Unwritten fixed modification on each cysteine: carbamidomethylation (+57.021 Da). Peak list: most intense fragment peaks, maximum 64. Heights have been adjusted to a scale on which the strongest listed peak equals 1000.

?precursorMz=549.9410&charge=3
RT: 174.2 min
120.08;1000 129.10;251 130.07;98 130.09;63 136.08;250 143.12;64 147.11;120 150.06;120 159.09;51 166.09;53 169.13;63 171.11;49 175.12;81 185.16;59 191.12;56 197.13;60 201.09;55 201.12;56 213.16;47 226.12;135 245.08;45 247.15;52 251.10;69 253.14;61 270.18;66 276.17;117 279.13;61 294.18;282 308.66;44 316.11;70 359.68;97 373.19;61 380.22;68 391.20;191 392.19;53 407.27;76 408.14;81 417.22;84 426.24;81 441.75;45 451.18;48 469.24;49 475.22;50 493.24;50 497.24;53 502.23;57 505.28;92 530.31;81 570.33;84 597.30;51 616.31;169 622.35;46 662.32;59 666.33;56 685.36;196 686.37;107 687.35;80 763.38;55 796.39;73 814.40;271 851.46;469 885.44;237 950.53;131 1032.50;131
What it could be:
* FKDPQFAEDYIFK (secure)
Mods: none
Molecular formula: C80H110N16O22
Calculated mass: 1646.7981 Da
Precursor mass error: +1.9 ppm
Bonds covered: 10 of 12
Protein: 5'-3' exoribonuclease 2 (XRN2, Q9H0D6)
Protein positions: 755-767
Measured neutral mass: 1646.801 Da
What each peak is:
147.11 y1
294.18 y2
407.27 y3
570.33 y4
685.36 y5
814.40 y6
885.44 y7
1032.50 y8
276.17 b2
391.20 b3
616.31 b5
308.66 b5^2
763.38 b6
129.10 y1-H2O
130.09 y1-NH3
796.39 y6-H2O
373.19 b3-H2O
201.09 internal AE
226.12 internal PQ
245.08 internal ED
316.11 internal AED
408.14 internal EDY
469.24 internal KDPQ
120.08 imm F
136.08 imm Y

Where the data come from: Sampled organism(s): Homo sapiens. Sample details: material: peripheral blood mononuclear cell nuclear extract; treatment: none (nuclear proteome); extract: nuclear extract, FASP digest; method: label-free, UPS2 spike-in. Fragmentation used: HCD.